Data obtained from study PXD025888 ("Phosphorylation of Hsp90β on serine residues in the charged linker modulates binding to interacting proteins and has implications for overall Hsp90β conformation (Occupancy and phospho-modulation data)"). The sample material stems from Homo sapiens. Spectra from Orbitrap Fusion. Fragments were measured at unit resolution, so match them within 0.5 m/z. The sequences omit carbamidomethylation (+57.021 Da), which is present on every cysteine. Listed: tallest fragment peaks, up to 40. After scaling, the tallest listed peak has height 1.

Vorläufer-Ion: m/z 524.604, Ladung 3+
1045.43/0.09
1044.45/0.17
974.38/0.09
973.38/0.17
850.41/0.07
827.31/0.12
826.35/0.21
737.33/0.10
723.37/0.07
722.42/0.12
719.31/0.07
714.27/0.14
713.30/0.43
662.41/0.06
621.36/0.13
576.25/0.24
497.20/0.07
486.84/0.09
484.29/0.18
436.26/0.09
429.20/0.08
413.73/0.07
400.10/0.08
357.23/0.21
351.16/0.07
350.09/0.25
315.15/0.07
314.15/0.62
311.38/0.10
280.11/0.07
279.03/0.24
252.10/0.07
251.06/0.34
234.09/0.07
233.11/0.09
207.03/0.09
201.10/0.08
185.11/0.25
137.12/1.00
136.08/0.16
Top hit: LK[+8.0142]DYAFIHFDER[+10.0083]
Confidence in the match: high
Next best: none close
Intensity explained: 47%; Backbone bonds with an ion: 8 of 11; From protein: Heterogeneous nuclear ribonucleoprotein Q (SYNCRIP, O60506); Position in protein: 370-381; Precursor neutral mass: 1570.790 Da; Order not shown by the fragments: L1-Y4
Peak annotations: 136.08 (imm. Y); 185.11 (y1); 233.11 (b2-17); 314.15 (y2); 357.23 (y5^2); 413.73 (y6^2); 429.20 (y3); 576.25 (y4); 713.30 (y5); 714.27 (y5 13C); 826.35 (y6); 827.31 (y6 13C); 973.38 (y7); 974.38 (y7 13C); 1044.45 (y8); 1045.43 (y8 13C)